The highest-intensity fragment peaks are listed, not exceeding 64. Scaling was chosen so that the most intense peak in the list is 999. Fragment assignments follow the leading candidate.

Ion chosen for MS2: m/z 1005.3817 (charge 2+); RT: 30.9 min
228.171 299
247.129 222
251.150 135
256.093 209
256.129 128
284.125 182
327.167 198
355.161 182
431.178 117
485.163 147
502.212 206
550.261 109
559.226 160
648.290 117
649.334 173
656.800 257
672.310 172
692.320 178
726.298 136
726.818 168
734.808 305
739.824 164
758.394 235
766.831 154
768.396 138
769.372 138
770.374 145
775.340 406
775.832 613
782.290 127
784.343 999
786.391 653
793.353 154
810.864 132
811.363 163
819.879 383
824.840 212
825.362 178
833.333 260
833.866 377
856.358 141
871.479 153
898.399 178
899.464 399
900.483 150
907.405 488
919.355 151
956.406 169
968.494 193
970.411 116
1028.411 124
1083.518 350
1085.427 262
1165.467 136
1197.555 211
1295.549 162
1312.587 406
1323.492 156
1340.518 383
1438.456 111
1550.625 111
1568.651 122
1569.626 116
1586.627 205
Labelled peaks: 247.129 (y2), 228.171 (b2), 649.334 (b6), 786.391 (b7), 899.464 (b8), 1295.549 (b11), 431.178 (y4-H3PO4), 502.212 (y5-H3PO4), 769.372 (b7-NH3), 968.494 (b9-H3PO4), 1083.518 (b10-H3PO4), 1197.555 (b11-H3PO4), 1312.587 (b12-H3PO4), 656.800 (b12-H3PO4^2), 692.320 (b13-H3PO4^2), 1550.625 (b14-H3PO4), 775.832 (b14-H3PO4^2), 833.333 (b15-H3PO4^2), 758.394 (a7), 871.479 (a8), 956.406 (precursor-H3PO4^2)
Best match: VKGSNYHLS[+79.9663]DNDAS[+79.9663]DVE
Estimated confidence: confident
Modified residues: phosphorylation on S9 and phosphorylation on S14
Calculated monoisotopic mass: 2008.7453 Da
Error: +1.8 ppm
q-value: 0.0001
Protein: Proton myo-inositol cotransporter (Slc2a13, Q3UHK1)
Position in protein: 621-637
Protein's organism: Mus musculus
Residues the ladder does not order: V1-K2, G3-Y6, S9-N11, D12-D15, V16-E17

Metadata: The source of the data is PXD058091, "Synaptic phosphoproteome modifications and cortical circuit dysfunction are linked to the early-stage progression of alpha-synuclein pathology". The sample derives from Mus musculus. Sample conditions: strain: C57; material: sensorimotor cortex homogenate; treatment: monomeric alpha-synuclein (control); time: 3 months post-injection; extract: phosphopeptide enrichment (PolyMAC). Proteins were cut into peptides with trypsin. MS instrument: Orbitrap Fusion Lumos | fragmentation: HCD.